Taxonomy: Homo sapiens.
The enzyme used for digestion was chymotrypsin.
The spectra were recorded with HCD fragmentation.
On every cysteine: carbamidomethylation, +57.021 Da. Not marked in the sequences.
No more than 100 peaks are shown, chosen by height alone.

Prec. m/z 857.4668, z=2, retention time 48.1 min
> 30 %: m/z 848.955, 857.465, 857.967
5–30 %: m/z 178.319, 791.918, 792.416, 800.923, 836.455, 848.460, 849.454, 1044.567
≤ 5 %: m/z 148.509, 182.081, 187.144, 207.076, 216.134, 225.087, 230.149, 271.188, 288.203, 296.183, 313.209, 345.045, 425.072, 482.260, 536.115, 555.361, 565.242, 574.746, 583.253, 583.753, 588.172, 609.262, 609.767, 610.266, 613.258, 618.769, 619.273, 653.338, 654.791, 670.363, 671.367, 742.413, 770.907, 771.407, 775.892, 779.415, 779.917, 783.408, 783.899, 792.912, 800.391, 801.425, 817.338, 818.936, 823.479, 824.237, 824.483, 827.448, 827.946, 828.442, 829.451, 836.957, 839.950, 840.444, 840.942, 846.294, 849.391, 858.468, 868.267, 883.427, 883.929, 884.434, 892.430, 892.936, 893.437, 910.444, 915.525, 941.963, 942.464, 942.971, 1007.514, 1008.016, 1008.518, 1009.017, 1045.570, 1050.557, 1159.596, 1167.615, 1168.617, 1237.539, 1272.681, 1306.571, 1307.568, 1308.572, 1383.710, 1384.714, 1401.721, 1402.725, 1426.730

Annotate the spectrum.
288.203	y2
915.525	y8
1044.567	y9
1159.596	y10
1272.681	y11
1401.721	y12
779.415	y13++
313.209	b2
670.363	b5
1426.730	b12
791.918	b13++
1383.710	y12-H2O
770.907	y13-NH3++
296.183	b2-NH3
653.338	b5-NH3
783.408	b13-NH3++
848.460	precursor-H2O++
848.955	precursor-NH3++
857.465	precursor++
671.367	b5 isotope
771.407	y13-NH3++ isotope
779.917	y13++ isotope
792.416	b13++ isotope
792.912	b13++ 2nd isotope
849.454	precursor-NH3++ isotope
857.967	precursor++ isotope
858.468	precursor++ 2nd isotope
1045.570	y9 isotope
1384.714	y12-H2O isotope
1402.725	y12 isotope

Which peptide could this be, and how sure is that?
#1 RRELDESLQVAERL (confident)

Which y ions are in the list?
y2, y8, y9, y10, y11, y12 and y13.

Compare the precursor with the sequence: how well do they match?
The calculated value is m/z 857.4657, and the resulting error is +1.2 ppm.

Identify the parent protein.
Clusterin (CLU, P10909), residues 324 to 337.

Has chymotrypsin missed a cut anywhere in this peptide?
Yes; the enzyme missed 2, after L4 and L8.